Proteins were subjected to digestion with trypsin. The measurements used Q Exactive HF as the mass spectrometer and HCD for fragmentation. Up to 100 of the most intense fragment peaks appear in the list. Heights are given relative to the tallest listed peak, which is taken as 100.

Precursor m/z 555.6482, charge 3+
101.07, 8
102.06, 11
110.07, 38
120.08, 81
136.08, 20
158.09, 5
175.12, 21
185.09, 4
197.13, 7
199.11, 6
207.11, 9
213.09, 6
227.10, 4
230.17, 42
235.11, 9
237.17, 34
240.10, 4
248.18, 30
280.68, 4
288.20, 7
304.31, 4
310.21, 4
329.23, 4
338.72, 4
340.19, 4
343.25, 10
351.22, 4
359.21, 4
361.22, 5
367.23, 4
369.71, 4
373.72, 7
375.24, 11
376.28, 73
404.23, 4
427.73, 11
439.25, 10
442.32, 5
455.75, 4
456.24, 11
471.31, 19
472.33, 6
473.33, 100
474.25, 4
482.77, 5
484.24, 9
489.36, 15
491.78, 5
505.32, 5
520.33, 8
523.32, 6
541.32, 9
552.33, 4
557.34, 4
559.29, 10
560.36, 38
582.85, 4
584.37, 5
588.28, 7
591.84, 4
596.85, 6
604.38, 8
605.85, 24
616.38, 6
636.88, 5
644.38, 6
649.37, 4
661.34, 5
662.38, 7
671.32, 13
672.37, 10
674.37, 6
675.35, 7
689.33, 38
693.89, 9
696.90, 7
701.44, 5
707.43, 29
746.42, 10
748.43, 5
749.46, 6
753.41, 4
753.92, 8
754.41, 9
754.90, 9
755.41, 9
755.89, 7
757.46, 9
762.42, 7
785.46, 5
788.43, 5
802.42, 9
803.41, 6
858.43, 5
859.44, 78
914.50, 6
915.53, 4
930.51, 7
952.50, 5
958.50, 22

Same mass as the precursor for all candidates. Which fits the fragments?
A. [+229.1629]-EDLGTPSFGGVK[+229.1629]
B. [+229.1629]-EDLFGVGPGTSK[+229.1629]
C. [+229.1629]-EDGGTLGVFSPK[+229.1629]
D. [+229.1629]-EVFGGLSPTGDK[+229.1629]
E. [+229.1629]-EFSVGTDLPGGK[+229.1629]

C: [+229.1629]-EDGGTLGVFSPK[+229.1629]. The b and y ions that match come to 3 for A, 3 for B, 12 for C, 6 for D and 2 for E.

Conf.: 99%
Peak assignments: 376.28 [y1] | 473.33 [y2] | 237.17 [y2^2+] | 560.36 [y3] | 280.68 [y3^2+] | 707.43 [y4] | 359.21 [b1] | 588.28 [b4] | 689.33 [b5] | 802.42 [b6] | 859.44 [b7] | 958.50 [b8] | 671.32 [b5-H2O] | 661.34 [a5] | 930.51 [a8] | 185.09 [int(SP)] | 207.11 [int(FS-CO)] | 235.11 [int(FS)] | 102.06 [imm(E)] | 120.08 [imm(F)] | 230.17 [tag ion]